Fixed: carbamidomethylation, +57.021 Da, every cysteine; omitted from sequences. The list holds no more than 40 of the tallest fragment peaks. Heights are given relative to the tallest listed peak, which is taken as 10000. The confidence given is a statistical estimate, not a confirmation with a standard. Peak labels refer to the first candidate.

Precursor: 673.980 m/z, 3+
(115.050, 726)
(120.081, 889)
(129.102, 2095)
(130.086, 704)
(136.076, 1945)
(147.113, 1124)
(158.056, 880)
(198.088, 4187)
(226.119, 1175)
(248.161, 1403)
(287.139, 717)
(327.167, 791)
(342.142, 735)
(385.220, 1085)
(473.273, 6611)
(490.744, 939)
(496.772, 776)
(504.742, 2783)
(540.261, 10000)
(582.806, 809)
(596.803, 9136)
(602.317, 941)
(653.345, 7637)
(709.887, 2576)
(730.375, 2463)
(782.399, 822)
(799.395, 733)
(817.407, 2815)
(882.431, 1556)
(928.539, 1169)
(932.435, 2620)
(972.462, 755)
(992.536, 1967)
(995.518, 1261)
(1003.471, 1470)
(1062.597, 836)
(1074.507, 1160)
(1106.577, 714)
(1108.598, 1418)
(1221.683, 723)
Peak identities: no assignments
Suggested sequence: unassigned

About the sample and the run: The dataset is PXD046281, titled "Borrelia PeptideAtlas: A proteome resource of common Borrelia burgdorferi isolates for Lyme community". organism=Borreliella burgdorferi. Conditions of this sample: run type: fraction series; strain: B31-5A4; extract: total proteome, high pH reversed-phase fractionation; fraction: fraction 4.